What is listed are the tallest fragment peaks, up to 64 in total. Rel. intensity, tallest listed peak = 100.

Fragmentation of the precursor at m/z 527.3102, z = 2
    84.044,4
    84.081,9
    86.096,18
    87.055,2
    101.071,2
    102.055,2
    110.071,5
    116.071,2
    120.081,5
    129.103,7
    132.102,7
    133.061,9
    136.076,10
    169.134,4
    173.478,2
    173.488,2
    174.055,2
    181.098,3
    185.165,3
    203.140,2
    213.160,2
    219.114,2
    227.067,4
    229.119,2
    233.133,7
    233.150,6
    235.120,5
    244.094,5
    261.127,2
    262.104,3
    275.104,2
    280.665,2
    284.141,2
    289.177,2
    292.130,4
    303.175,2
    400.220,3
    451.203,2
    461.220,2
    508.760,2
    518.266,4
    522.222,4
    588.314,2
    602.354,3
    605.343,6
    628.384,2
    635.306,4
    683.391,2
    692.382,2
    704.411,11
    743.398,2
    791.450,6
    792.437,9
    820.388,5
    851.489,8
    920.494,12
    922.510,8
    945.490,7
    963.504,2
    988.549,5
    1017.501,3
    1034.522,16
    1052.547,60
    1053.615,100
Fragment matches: 132.10 y1, 203.14 y2, 683.39 y6, 605.34 b5, 303.18 b5(2+), 704.41 b6, 851.49 b7, 922.51 b8, 588.31 b5-NH3, 1053.62 prec, 84.04 imm(E-H2O), 84.08 imm(K-NH3), 86.10 imm(L/I), 102.06 imm(E), 110.07 imm(H), 120.08 imm(F)
Best hit: KLEPHVFAL - 99%
Mods: none | Formula: C51H80N12O12 | Theoretical neutral mass: 1052.6019 Da | Precursor mass error: +3.8 ppm | Intensity explained: 43% | Bond coverage: 5 of 8 | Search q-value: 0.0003 | Protein match: Unconventional myosin-IXb (MYO9B, Q13459) | Protein positions: 210-218 | Organism: Homo sapiens | Residues whose order the peaks leave open: K1-E3, P4-H5

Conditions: The sample was obtained from Homo sapiens. Sample details: run type: fraction series; strain: SK-N-MC expressing HLA-A*02:01; material: cells; health: Ewing sarcoma; treatment: untreated; extract: HLA class I peptides (bb7.2 immunoprecipitation); fraction: 6. No protease digestion was performed before the peptides were measured. The peptides were measured on Orbitrap Fusion.